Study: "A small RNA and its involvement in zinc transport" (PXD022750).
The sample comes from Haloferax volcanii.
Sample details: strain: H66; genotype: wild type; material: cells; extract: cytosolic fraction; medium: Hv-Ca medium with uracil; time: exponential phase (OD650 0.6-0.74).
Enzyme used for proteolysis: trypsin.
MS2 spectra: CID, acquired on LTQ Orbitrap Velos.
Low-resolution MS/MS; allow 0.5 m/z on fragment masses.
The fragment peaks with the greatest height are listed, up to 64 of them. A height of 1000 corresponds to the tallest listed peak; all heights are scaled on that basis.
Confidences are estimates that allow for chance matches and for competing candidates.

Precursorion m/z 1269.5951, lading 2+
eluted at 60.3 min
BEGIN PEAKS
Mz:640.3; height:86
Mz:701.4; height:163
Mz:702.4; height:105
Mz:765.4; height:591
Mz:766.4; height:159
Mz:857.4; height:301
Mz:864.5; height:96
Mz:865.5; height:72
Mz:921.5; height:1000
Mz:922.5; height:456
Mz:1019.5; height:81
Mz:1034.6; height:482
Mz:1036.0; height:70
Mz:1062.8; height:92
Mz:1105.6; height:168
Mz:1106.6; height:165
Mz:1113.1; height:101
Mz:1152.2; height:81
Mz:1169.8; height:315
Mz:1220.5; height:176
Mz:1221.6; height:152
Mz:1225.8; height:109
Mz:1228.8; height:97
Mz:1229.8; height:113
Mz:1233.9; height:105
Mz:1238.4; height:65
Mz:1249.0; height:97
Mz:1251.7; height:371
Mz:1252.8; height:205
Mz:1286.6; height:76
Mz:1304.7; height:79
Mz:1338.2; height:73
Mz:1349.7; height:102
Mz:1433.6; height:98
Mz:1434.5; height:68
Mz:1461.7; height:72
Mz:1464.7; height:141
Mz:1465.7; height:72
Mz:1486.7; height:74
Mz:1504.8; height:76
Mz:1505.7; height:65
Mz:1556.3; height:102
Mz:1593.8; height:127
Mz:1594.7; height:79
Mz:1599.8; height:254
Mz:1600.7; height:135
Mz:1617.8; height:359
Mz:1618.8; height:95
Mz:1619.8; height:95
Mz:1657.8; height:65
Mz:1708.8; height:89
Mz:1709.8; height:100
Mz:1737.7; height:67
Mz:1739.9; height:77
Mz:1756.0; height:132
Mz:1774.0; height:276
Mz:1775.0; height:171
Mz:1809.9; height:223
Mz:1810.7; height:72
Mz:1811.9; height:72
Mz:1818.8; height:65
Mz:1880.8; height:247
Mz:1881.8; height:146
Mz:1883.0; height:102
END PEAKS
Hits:
* SILTSGVATDEDEDALGVNM(ox)SELR, confident
PTMs: oxidation on M20 | Elemental formula: C103H172N28O44S | Error: -1.8 ppm | Share of listed intensity explained: 67% | Bond coverage: 14 of 23 | Protein: DUF502 domain-containing protein (FQA18_15840, A0A558G7L2) | Residues: 222-245 | Protein's organism: Haloferax volcanii | Neutral mass: 2537.176 Da | Order not shown by the fragments: S1-I2, S5-V7, E13-D14, N19-R24
Interpreted peaks:
765.4,y6
864.5,y7
921.5,y8
1034.6,y9
1105.6,y10
1349.7,y12
1464.7,y13
1593.8,y14
1708.8,y15
1809.9,y16
1880.8,y17
1062.8,y20++
1113.1,y21++
1169.8,y22++
1433.6,b14
1504.8,b15
1617.8,b16
1774.0,b18
640.3,b7-H2O
1486.7,b15-H2O
1599.8,b16-H2O
1657.8,b17-NH3
701.4,a8
766.4,y6 isotope
922.5,y8 isotope
1434.5,b14 isotope
1465.7,y13 isotope
1505.7,b15 isotope
1594.7,y14 isotope
1600.7,b16-H2O isotope
1618.8,b16 isotope
1709.8,y15 isotope
1775.0,b18 isotope
1810.7,y16 isotope
1881.8,y17 isotope